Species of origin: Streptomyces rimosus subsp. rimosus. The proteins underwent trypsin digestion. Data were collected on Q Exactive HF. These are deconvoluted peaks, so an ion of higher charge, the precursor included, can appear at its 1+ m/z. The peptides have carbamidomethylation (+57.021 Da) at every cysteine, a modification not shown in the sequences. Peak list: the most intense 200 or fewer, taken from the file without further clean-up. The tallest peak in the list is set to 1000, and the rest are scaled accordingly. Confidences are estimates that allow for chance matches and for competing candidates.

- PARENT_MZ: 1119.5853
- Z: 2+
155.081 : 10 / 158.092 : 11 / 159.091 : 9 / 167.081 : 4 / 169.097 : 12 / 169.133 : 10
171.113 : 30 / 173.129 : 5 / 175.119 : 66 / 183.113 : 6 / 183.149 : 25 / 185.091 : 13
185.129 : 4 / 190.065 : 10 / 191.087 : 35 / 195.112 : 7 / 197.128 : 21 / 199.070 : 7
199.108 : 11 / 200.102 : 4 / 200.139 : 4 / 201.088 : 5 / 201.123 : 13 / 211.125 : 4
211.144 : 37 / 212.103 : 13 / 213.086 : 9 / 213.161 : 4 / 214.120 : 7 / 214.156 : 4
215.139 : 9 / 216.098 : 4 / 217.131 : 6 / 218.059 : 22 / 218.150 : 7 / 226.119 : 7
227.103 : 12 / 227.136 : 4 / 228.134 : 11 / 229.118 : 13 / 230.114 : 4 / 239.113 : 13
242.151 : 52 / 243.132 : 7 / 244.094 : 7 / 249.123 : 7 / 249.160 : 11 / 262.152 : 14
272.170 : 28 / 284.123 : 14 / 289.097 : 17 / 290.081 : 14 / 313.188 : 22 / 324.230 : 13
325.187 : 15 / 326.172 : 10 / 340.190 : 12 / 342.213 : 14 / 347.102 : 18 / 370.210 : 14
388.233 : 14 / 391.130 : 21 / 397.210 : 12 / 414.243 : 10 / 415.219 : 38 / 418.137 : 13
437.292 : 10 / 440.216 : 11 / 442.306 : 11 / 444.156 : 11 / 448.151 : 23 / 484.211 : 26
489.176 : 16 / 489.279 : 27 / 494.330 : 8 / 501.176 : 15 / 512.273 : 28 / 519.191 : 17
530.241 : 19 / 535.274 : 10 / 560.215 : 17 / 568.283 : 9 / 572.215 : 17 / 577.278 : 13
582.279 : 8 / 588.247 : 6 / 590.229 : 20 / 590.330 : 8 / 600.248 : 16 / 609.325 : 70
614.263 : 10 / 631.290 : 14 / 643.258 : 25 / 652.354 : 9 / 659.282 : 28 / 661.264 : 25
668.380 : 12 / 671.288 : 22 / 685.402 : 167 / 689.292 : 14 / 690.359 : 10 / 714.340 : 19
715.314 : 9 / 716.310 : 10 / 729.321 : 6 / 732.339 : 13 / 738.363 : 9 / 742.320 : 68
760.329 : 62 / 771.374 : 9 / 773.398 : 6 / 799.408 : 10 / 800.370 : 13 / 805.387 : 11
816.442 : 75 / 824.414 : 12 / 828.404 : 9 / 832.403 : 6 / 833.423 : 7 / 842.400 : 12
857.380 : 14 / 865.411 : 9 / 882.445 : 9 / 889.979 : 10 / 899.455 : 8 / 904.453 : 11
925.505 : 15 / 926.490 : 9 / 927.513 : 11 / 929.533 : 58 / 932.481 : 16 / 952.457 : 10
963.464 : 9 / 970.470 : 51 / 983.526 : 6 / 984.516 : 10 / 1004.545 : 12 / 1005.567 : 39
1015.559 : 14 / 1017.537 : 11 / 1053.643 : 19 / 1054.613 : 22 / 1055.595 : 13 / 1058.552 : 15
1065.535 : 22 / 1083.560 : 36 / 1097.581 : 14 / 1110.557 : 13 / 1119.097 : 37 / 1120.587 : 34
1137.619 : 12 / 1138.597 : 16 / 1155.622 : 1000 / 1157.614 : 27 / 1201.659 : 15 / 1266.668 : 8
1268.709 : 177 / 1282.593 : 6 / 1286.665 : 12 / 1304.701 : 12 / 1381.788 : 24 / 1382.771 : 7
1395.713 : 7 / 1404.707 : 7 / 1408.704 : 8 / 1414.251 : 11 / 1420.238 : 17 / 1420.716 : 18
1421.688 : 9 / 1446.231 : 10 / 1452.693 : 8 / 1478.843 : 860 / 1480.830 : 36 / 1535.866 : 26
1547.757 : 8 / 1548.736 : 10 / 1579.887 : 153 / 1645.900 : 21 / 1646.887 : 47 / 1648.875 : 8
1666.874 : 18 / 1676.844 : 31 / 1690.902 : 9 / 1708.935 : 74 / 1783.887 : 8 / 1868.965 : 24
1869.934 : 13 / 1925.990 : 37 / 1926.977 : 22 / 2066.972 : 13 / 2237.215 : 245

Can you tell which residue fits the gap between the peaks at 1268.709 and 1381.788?
The spacing of 113.079 matches leucine or isoleucine (L/I), whose residue mass is 113.084.

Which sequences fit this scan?
VAAAGCETPIIPEIMPVTNVR
Probability correct: 99%

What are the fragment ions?
158.092 y1-NH3+ | 169.133 internal-PV-CO | 171.113 b2+ | 173.129 internal-VT-CO | 175.119 y1+ | 183.113 internal-VT-H2O | 183.149 internal-PI-CO | 190.065 internal-GC-CO | 197.128 internal-PV | 199.108 internal-TP | 200.102 internal-AAG | 201.123 internal-VT | 211.144 internal-PI | 214.120 internal-NV | 214.156 a3+ | 215.139 internal-EI-CO | 216.098 internal-TN | 218.059 internal-GC | 227.103 internal-PE | 242.151 b3+ | 243.132 internal-EI | 289.097 internal-AGC | 290.081 internal-CE | 313.188 b4+ | 324.230 internal-PII | 340.190 internal-IPE | 342.213 a5+ | 347.102 internal-GCE | 370.210 b5+ | 388.233 y3+ | 391.130 internal-CET | 418.137 internal-AGCE | 448.151 internal-GCET | 489.279 y4+ | 530.241 b6+ | 568.283 internal-PEIMP | 631.290 a7+ | 659.282 b7+ | 668.380 y6-NH3+ | 685.402 y6+ | 732.339 a8+ | 742.320 b8-H2O+ | 760.329 b8+ | 799.408 y7-NH3+ | 816.442 y7+ | 857.380 b9+ | 929.533 y8+ | 952.457 b10-H2O+ | 970.470 b10+ | 1065.535 b11-H2O+ | 1083.560 b11+ | 1137.619 y10-H2O+ | 1138.597 y10-NH3+ | 1155.622 y10+ | 1268.709 y11+ | 1381.788 y12+ | 1478.843 y13+ | 1579.887 y14+ | 1708.935 y15+ | 1868.965 y16+ | 1925.990 y17+ | 1926.977 y17+ isotope

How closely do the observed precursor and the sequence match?
The calculated m/z is 1119.5847, so the error is +0.6 ppm.

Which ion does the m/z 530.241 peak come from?
mz=530.241; ion=b6+; description=the first 6 residues (VAAAGC), charge 1+

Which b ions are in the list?
b2, b3, b4, b5, b6, b7, b8, b9, b10 and b11.